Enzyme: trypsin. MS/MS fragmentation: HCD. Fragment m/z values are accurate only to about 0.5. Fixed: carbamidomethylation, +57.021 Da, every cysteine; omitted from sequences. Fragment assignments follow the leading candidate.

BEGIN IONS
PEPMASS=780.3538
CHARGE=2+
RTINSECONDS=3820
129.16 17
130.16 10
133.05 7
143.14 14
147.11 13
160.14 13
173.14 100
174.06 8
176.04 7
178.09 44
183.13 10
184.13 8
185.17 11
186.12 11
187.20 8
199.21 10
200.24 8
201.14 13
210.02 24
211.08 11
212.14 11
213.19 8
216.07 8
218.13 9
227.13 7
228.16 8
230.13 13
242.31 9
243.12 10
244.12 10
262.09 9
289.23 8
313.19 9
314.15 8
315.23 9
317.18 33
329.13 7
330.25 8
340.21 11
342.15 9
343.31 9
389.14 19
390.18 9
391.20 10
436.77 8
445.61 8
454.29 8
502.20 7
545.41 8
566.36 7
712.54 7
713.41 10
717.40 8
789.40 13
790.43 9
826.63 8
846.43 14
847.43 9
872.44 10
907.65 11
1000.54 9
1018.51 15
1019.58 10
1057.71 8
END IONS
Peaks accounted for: 173.14 is y2 +GP | 218.13 is b2 +CG | 317.18 is b3 +V | 545.41 is b5 +LD | 789.40 is b7 +DE | 1018.51 is b9 +TQ | 227.13 is y3-NH3 | 340.21 is y5-H2O | 872.44 is b8-H2O | 1000.54 is b9-H2O | 133.05 is a1 | 289.23 is a3 | 1019.58 is b9 M+1
Peptide: CGVLDDETQLAGGAGP [90%]
Mods: only the fixed ones
Calculated monoisotopic mass: 1558.6933 Da
Explained intensity: 31%
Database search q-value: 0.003
Measured neutral mass: 1558.693 Da
Residues whose order the peaks leave open: C1-G2, L4-D5, D6-E7, T8-Q9, L10-A14, G15-P16